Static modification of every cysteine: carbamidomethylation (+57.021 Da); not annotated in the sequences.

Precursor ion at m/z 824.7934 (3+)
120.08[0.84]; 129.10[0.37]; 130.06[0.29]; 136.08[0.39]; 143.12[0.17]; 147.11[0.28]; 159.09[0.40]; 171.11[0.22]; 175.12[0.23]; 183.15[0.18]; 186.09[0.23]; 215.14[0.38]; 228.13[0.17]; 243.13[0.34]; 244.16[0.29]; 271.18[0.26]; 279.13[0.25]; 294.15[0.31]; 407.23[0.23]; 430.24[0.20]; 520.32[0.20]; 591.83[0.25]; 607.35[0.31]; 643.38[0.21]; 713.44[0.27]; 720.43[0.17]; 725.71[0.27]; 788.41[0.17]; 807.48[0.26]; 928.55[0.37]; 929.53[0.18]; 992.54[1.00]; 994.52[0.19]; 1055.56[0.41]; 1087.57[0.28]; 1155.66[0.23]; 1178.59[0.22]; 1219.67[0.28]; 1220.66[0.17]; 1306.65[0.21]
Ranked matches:
#1 GGNPGFKVAILGAAGGIGQSLSLLM(ox)K (prob. 90%)
Mods: oxidation on M25
Formula: C110H186N30O32S
Calculated monoisotopic mass: 2471.3570 Da
Error: +0.5 ppm
Intensity explained: 45%
Bonds covered: 10 of 25
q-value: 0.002
Fragment annotation:
y(1): 147.11
y(2): 294.15
y(3): 407.23
y(4): 520.32
y(5): 607.35
y(6): 720.43
y(7): 807.48
y(9): 992.54
y(12): 1219.67
b(13)++: 591.83
y(1)-H2O: 129.10
y(9)-CH4SO: 928.55
internal-AGG: 186.09
internal-GGI: 228.13
imm. F: 120.08

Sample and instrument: Organism(s): Arabidopsis thaliana. Sample conditions: strain: Col-0; genotype: wild type; material: thylakoid stroma lamellae fraction. The enzyme used for digestion was trypsin. Peptides were fragmented with HCD and the spectra were recorded on Q Exactive.